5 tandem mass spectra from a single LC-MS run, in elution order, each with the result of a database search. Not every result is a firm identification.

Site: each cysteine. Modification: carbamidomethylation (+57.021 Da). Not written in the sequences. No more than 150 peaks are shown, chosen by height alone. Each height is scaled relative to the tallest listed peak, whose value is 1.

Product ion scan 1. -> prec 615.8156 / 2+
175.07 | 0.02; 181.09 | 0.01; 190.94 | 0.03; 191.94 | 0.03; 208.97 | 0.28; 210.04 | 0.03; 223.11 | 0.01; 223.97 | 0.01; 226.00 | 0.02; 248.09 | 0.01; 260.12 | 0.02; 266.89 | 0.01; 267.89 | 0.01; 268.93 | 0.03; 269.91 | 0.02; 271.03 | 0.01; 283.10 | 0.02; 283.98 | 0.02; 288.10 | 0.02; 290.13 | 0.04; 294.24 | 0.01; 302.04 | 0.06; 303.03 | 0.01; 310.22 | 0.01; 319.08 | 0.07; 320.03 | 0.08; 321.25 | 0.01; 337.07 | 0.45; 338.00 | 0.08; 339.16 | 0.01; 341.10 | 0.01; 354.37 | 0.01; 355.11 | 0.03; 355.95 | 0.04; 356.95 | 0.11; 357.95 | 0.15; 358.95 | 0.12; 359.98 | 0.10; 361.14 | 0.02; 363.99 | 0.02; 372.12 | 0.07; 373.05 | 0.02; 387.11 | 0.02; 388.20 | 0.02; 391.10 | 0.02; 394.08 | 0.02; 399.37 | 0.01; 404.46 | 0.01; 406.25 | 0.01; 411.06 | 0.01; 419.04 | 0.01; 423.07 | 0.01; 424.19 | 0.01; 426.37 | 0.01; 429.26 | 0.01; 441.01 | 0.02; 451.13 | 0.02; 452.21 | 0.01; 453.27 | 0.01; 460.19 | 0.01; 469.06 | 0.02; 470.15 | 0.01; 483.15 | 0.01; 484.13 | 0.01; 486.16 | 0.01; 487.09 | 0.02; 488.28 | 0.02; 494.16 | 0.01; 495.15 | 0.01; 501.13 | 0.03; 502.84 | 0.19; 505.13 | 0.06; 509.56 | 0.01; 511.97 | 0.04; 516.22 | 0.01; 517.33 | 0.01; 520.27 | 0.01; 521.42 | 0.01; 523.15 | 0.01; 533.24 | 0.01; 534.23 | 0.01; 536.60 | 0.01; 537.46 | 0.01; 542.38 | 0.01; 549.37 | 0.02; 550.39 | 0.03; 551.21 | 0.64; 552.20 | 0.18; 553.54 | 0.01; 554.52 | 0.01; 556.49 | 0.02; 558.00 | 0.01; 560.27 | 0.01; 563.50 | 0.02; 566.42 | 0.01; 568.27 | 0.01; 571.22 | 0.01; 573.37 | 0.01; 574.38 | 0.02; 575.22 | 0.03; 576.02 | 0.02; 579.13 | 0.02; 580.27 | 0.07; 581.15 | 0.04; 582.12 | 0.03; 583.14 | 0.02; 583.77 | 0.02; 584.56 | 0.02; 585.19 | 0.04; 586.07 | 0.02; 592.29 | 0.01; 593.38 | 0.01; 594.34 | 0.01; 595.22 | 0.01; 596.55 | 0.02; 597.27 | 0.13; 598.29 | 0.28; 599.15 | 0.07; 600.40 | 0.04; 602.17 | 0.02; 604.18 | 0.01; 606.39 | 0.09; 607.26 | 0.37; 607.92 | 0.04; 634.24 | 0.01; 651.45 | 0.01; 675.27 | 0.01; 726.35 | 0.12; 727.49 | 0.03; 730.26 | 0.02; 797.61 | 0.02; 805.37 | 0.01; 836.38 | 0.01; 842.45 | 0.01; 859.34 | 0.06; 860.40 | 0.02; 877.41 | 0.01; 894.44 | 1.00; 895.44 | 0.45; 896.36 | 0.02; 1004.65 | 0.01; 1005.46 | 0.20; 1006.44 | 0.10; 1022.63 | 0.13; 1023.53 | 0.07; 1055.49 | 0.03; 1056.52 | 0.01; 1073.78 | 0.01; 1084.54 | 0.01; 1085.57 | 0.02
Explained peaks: 372.12 (y3 +PQK), 501.13 (y4 +E), 726.35 (y6 +PQ), 894.44 (y8 +PA), 1022.63 (y9 +Q), 580.27 (y10^2+ +H), 208.97 (b2 +AH), 337.07 (b3 +Q), 505.13 (b5 +PA), 730.26 (b7 +PQ), 859.34 (b8 +E), 1005.46 (y9-17), 502.84 (y9-18^2+), 190.94 (b2-18), 319.08 (b3-18), 320.03 (b3-17), 488.28 (b5-17), 585.19 (b6-17), 607.26 (p-18^2+), 373.05 (y3 13C), 586.07 (b6-17 13C), 727.49 (y6 13C), 860.40 (b8 13C), 895.44 (y8 13C), 1006.44 (y9-17 13C), 1023.53 (y9 13C)
ID: AHQPAPQEPQK, high
Calculated monoisotopic mass: 1229.6153 Da | Bond coverage: 6 of 10 | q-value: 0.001 | From protein: Translation initiation factor IF-2 (infB, A0A7V9Z4N4) | Taxon: Thermaerobacillus caldiproteolyticus

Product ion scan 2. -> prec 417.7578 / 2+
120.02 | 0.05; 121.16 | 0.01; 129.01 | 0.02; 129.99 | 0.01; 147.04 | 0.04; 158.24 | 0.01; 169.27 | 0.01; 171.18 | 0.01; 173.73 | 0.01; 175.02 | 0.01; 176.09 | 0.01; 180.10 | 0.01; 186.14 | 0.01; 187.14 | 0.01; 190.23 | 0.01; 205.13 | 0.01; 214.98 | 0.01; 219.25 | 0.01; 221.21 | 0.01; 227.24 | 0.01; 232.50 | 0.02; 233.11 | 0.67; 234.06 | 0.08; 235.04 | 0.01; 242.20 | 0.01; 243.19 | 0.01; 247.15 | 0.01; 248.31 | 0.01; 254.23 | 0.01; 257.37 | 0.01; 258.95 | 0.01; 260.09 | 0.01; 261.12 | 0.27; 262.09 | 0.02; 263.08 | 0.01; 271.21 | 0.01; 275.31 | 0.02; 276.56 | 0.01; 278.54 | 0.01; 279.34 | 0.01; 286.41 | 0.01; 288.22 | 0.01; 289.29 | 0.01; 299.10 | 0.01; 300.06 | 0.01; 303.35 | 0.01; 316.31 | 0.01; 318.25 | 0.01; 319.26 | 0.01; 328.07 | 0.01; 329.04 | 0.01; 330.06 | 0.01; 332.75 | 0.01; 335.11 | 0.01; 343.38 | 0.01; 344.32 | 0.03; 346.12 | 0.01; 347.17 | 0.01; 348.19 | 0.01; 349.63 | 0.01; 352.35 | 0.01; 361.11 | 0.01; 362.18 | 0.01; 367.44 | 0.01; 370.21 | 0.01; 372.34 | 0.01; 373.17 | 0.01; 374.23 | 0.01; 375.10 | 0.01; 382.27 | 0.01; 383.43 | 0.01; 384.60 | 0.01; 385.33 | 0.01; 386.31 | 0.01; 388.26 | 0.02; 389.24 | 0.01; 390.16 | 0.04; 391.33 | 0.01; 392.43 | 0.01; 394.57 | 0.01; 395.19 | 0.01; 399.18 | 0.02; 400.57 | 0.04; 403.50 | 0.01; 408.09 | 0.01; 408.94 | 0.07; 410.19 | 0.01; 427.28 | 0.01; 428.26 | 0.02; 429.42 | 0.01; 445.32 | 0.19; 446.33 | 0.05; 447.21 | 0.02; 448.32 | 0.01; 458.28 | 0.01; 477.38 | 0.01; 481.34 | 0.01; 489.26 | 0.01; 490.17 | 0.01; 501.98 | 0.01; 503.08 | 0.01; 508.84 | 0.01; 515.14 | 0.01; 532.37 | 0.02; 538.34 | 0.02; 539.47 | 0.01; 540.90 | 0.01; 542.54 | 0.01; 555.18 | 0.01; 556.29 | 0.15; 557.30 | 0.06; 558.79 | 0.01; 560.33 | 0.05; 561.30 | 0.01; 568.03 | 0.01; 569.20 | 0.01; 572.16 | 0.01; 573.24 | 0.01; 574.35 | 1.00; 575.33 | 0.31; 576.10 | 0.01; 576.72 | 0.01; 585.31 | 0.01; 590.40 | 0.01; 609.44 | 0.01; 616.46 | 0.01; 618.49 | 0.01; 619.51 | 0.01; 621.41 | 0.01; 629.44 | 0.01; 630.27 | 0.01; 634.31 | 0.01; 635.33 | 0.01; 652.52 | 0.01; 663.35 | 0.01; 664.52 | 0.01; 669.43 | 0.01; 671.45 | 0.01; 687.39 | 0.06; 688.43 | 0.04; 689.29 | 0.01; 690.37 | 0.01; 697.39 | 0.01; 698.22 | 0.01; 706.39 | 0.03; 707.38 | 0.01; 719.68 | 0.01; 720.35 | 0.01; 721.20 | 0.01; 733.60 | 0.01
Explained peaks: 147.04 (y1 +K), 574.35 (y5), 687.39 (y6 +I), 344.32 (y6^2+), 261.12 (b2 +FI), 447.21 (b4 +GE), 688.43 (b6 +KI), 129.01 (y1-18), 556.29 (y5-18), 233.11 (a2), 408.94 (p-18^2+), 448.32 (b4 13C), 689.29 (b6 13C)
ID: FIGEKIK, low; alternatively FIEGKIK, very low
The order of two neighbouring residues is in doubt.

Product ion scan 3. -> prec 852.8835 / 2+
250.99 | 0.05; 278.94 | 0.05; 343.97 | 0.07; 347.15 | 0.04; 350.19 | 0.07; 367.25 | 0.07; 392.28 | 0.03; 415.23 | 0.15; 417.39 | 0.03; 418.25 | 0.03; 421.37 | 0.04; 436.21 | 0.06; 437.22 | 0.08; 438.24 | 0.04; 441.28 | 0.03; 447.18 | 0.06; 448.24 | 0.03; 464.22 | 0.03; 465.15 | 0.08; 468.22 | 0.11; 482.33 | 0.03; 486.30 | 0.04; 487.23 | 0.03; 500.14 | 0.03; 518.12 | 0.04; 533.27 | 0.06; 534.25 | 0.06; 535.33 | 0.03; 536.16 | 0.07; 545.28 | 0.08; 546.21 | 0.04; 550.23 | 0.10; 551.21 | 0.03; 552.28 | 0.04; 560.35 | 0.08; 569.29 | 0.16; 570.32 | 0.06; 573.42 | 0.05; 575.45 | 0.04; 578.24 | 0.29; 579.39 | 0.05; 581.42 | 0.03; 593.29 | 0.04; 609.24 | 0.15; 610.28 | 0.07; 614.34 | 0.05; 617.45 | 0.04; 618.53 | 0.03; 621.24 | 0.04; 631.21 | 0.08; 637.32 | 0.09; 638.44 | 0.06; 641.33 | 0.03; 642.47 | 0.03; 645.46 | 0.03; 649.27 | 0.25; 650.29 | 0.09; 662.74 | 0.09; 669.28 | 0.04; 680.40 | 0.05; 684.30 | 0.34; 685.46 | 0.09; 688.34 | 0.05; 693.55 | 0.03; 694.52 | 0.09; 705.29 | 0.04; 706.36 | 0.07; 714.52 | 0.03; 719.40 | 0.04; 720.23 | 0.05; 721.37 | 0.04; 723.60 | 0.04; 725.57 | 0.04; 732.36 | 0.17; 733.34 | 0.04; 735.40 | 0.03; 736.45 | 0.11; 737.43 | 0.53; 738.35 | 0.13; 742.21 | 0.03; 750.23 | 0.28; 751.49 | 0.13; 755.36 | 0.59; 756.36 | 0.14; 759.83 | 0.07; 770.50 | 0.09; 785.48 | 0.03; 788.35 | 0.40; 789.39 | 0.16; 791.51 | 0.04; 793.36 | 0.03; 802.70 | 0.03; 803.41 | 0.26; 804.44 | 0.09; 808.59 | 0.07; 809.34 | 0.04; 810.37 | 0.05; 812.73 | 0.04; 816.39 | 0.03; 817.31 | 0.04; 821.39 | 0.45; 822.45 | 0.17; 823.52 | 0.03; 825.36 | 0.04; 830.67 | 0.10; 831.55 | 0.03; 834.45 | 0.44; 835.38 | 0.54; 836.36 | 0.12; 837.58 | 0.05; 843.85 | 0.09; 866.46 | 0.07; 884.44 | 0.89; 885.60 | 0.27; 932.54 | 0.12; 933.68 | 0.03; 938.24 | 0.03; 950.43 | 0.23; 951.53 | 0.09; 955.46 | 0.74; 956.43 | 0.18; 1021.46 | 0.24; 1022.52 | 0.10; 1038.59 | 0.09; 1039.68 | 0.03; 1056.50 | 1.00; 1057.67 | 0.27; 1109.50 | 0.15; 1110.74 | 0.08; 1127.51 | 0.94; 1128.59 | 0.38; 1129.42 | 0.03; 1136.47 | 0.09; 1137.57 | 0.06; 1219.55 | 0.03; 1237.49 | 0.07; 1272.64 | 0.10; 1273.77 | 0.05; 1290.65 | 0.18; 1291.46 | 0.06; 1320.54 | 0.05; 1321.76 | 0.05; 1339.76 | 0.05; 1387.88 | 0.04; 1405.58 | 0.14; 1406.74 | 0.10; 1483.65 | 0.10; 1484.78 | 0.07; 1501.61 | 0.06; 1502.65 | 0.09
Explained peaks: 367.25 (y3 +YGK), 468.22 (y4 +T), 569.29 (y5 +T), 684.30 (y6 +D), 755.36 (y7 +A), 884.44 (y8 +E), 955.46 (y9 +A), 1056.50 (y10 +T), 1127.51 (y11 +A), 1290.65 (y12 +Y), 1405.58 (y13 +D), 415.23 (b4), 578.24 (b5 +Y), 649.27 (b6 +A), 750.23 (b7 +T), 821.39 (b8 +A), 950.43 (b9 +E), 1021.46 (b10 +A), 1136.47 (b11 +D), 1237.49 (b12 +T), 1501.61 (b14 +TY), 350.19 (y3-17), 552.28 (y5-17), 866.46 (y8-18), 1109.50 (y11-18), 631.21 (b6-18), 732.36 (b7-18), 803.41 (b8-18), 1219.55 (b12-18), 1320.54 (b13-18), 1483.65 (b14-18), 550.23 (a5), 621.24 (a6), 843.85 (p-18^2+), 570.32 (y5 13C), 579.39 (b5 13C), 650.29 (b6 13C), 685.46 (y6 13C), 756.36 (y7 13C), 804.44 (b8-18 13C), 822.45 (b8 13C), 885.60 (y8 13C), 951.53 (b9 13C), 956.43 (y9 13C), 1022.52 (b10 13C), 1057.67 (y10 13C), 1128.59 (y11 13C), 1137.57 (b11 13C), 1291.46 (y12 13C), 1406.74 (y13 13C), 1484.78 (b14-18 13C)
ID: ADIDYATAEADTTYGK, high
Calculated monoisotopic mass: 1703.7526 Da | Bond coverage: 12 of 15 | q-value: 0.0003 | From protein: Small ribosomal subunit protein uS3 (rpsC, A0A7V9Z9Y4) | Taxon: Thermaerobacillus caldiproteolyticus

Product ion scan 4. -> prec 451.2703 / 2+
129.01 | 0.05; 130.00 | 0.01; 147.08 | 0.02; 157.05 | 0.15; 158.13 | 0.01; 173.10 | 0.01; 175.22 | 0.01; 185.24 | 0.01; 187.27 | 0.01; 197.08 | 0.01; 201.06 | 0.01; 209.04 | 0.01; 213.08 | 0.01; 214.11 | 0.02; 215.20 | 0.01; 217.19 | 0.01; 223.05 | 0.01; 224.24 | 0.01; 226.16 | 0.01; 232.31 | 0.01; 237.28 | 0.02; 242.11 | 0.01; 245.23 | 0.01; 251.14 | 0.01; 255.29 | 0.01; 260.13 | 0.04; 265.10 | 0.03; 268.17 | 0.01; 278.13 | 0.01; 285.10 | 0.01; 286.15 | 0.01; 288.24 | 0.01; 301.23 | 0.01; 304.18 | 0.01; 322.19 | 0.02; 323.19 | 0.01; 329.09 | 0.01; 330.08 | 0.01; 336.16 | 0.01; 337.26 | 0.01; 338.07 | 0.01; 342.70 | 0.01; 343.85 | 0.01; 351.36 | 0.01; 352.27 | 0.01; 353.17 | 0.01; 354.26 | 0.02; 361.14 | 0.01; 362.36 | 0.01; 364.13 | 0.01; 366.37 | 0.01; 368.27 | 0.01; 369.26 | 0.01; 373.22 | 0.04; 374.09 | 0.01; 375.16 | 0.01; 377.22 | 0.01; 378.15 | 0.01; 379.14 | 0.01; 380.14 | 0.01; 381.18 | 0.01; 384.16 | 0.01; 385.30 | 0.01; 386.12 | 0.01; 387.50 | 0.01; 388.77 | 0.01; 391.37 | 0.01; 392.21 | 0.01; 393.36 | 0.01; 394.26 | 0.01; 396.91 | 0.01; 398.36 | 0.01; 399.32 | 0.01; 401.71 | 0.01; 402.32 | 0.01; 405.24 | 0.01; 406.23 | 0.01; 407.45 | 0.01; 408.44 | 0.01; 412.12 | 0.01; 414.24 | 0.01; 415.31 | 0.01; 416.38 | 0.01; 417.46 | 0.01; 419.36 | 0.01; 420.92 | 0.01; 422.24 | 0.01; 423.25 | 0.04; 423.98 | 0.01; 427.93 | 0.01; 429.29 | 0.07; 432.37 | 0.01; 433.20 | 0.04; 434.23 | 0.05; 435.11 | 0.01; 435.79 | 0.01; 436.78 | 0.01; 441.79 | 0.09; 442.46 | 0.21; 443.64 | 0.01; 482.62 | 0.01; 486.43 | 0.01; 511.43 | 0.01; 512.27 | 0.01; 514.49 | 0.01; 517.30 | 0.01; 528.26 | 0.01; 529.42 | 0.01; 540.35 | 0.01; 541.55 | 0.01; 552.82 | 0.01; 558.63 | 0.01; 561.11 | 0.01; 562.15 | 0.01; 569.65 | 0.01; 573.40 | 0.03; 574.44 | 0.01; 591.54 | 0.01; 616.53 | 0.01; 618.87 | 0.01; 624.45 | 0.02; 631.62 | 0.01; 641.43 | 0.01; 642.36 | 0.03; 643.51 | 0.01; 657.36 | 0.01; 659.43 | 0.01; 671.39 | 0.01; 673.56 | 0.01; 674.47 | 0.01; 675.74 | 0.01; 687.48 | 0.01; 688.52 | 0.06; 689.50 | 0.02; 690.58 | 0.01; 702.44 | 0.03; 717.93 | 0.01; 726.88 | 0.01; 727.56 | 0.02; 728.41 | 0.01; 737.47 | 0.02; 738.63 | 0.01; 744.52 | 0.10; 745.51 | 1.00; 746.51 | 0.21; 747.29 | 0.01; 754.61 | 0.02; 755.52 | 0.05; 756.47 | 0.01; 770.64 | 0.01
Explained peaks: 147.08 (y1 +K), 260.13 (y2 +L), 373.22 (y3 +L), 573.40 (y5 +IS), 642.36 (b6), 129.01 (y1-18), 737.47 (b7-18), 442.46 (p-18^2+), 374.09 (y3 13C), 574.44 (y5 13C), 643.51 (b6 13C), 738.63 (b7-18 13C)
ID: EQAISLLK, medium

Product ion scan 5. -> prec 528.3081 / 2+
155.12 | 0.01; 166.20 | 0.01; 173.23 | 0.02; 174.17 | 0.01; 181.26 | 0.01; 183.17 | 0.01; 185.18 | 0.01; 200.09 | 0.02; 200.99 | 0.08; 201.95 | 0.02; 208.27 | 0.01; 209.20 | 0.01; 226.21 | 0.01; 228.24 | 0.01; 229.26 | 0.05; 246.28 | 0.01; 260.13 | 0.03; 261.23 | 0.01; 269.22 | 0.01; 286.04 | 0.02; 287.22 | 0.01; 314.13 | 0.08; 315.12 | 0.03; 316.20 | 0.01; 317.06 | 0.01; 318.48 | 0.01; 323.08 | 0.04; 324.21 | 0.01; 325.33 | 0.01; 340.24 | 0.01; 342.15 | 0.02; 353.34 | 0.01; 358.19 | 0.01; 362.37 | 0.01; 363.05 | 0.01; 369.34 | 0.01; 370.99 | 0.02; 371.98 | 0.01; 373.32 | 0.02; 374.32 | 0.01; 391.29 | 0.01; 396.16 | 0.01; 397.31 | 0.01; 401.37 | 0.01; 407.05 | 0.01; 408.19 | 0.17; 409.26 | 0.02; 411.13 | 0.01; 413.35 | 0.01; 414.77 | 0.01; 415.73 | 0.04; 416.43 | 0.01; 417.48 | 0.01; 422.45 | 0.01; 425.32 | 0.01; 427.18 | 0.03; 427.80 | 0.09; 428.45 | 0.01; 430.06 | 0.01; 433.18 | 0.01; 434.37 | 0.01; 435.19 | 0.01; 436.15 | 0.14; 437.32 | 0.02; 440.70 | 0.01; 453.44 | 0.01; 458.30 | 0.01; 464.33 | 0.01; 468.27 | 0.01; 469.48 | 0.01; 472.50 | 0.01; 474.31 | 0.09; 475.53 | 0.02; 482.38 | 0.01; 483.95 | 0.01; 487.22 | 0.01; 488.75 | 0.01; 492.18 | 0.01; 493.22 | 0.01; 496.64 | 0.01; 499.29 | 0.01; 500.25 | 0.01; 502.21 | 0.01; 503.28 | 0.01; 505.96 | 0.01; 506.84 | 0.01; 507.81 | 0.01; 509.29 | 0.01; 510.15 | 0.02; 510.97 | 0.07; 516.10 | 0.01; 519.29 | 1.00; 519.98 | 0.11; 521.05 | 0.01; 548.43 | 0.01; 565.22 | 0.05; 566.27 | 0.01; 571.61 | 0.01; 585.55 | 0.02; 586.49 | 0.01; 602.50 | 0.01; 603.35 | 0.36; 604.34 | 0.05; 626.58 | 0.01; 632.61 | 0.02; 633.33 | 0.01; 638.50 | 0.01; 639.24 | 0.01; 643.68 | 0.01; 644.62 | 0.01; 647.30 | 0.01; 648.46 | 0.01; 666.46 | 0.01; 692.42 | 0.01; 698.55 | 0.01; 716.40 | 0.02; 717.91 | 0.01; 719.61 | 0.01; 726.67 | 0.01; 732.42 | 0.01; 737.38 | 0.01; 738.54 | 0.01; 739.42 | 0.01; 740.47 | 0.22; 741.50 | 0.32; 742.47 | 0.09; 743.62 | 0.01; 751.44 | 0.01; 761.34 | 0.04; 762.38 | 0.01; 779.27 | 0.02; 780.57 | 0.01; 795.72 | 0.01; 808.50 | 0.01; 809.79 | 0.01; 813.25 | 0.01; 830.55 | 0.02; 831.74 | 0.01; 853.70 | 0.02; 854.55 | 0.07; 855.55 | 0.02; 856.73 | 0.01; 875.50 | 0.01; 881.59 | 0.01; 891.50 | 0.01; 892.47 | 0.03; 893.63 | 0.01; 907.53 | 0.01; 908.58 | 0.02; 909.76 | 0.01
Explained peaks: nothing assigned
ID: none found

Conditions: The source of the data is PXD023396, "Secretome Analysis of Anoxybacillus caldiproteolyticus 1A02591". organism=Thermaerobacillus caldiproteolyticus. Culture supernatant after 12 h at 55°C in casein medium; proteins precipitated with TCA/acetone, denatured in guanidine-HCl, reduced, alkylated, trypsin digested, ZipTip C18 desalted; LC-MS/MS on LTQ Orbitrap Elite. Recorded for this sample: strain: 1A02591; material: culture supernatant (secretome); medium: casein medium (0.3% casein, 0.2% yeast extract, artificial seawater, pH 7.5); time: 12 h growth at 55°C; extract: TCA/acetone precipitated proteins, trypsin digest; genome: JAEILW000000000. enzyme=trypsin. MS2 spectra: CID, acquired on LTQ Orbitrap Elite. Fragment m/z values are accurate only to about 0.5.